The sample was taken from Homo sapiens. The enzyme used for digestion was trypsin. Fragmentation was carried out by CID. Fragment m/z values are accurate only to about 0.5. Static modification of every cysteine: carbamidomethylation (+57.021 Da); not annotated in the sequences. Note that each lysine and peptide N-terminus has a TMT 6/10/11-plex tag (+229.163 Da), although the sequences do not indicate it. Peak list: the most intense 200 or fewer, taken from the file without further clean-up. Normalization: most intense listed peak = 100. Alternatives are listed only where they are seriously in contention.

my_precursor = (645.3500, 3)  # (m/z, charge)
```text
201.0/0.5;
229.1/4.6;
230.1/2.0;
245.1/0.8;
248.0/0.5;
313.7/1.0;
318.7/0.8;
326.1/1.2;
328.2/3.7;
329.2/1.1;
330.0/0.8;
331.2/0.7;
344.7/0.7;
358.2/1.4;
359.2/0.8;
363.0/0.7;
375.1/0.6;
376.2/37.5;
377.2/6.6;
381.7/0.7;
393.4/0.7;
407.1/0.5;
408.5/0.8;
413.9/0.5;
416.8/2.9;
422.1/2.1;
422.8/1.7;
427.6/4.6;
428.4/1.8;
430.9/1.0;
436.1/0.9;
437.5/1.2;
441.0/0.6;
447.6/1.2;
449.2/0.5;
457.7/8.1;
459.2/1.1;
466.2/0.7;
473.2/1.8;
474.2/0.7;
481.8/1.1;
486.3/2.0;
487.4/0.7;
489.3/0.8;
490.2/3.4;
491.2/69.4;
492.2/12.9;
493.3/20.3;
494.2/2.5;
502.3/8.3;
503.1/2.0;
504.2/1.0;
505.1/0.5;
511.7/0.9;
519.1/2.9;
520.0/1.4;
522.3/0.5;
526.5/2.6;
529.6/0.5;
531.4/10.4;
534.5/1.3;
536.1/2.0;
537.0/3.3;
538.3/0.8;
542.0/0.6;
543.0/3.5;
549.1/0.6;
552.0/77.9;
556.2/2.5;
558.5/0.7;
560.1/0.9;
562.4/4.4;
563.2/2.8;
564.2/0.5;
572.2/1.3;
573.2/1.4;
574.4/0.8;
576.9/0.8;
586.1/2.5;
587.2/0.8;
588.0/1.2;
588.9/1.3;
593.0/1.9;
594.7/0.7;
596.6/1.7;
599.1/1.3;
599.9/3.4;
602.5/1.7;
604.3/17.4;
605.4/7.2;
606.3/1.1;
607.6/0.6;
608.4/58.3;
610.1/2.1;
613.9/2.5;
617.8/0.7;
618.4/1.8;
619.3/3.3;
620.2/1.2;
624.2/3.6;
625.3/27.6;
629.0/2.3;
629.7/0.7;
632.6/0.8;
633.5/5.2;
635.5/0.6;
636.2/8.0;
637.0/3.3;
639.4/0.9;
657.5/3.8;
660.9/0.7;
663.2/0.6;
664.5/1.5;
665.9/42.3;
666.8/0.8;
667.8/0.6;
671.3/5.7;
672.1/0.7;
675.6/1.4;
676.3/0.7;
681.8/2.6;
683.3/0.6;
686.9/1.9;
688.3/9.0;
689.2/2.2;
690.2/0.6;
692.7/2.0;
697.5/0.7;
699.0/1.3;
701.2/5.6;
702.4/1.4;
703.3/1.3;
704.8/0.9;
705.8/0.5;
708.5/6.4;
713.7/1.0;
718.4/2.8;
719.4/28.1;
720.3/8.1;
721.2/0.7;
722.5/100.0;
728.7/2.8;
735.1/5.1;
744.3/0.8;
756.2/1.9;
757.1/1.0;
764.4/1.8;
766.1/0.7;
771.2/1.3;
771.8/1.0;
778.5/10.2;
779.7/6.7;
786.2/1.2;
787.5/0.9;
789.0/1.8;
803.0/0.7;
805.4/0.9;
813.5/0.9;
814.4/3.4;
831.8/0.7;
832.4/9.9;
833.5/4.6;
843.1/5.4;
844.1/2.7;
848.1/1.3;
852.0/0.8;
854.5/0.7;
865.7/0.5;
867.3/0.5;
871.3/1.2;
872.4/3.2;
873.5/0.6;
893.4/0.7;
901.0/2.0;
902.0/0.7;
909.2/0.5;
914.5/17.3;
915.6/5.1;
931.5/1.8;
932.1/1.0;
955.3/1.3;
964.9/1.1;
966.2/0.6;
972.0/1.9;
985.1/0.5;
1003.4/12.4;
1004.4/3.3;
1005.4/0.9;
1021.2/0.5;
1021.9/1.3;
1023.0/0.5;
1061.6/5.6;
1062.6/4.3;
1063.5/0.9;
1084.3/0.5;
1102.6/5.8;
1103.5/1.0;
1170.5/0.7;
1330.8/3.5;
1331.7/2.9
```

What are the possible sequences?
EQSNPSMVLDIDK [99%]

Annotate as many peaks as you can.
722.5,b11++
552.0,b8++
491.2,y2+
608.4,b9++
665.9,b10++
376.2,y1+
719.4,y4+
493.3,b7-H2O++
604.3,y3+
914.5,y6-NH3+
492.2,y2+ isotope
1003.4,b7+
832.4,y5+
688.3,b4+
502.3,b7++
720.3,y4+ isotope
457.7,y6-NH3++ or y6-H2O++
605.4,y3+ isotope
377.2,y1+ isotope
1102.6,b8+
671.3,b4-NH3+
915.6,y6-NH3+ isotope
833.5,y5+ isotope
427.6,b6-H2O++
1004.4,b7+ isotope
872.4,b6+
416.8,y5++
689.2,b4+ isotope
1103.5,b8+ isotope
672.1,b4-NH3+ isotope
873.5,b6+ isotope